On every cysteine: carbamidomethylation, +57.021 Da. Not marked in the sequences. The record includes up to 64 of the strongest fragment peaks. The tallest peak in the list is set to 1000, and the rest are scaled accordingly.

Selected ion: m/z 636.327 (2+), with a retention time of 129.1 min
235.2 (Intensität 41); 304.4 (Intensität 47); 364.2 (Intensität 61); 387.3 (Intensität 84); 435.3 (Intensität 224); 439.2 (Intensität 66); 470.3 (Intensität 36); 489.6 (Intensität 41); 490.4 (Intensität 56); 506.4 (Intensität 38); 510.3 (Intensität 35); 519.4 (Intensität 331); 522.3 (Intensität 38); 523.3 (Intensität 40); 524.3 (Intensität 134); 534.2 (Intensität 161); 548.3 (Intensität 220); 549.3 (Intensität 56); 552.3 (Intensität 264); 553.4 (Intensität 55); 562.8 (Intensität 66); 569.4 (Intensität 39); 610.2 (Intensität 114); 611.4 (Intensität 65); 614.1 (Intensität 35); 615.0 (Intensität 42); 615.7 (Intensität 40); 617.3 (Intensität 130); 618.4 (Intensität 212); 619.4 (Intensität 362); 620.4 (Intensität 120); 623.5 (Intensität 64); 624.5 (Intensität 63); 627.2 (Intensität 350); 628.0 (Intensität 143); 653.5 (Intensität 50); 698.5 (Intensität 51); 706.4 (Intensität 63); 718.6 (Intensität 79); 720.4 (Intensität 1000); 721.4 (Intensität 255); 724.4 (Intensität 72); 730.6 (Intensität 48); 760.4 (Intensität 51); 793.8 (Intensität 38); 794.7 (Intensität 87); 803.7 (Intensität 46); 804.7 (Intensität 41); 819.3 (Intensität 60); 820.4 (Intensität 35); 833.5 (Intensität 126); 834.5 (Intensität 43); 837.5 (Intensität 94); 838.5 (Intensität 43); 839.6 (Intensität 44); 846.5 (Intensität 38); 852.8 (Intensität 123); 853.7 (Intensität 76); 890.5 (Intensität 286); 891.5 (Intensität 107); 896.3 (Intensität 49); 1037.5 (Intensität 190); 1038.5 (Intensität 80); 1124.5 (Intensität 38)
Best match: FSFGITALMER
Assignment confidence: confident, 99%
Also possible: none
PTMs: none; Molecular formula: C58H90N14O16S; Calculated monoisotopic mass: 1270.6380 Da; Explained intensity: 68%; Cleavages seen: 8 of 10; Order not fixed by the main ion series: M9-R11
Peak identities: y3 435.3, y4 548.3, y5 619.4, y6 720.4, y7 833.5, y8 890.5, y9 1037.5, y9²⁺ 519.4, y10 1124.5, b2 235.2, b4 439.2, b5 552.3, b6 653.5, b7 724.4, b8 837.5, b3-H2O 364.2, b5-H2O 534.2, b7-H2O 706.4, a5 524.3, prec-H2O²⁺ 627.2, y4+i 549.3, b5+i 553.4, y5+i 620.4, y6+i 721.4, y7+i 834.5, b8+i 838.5, y8+i 891.5, y9+i 1038.5

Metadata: Source organism: Magallana gigas. Sample details: material: gill mitochondria; extract: phosphoprotein-enriched mitochondrial proteins. enzyme=trypsin. Fragmentation: CID. Fragment m/z values are accurate only to about 0.5.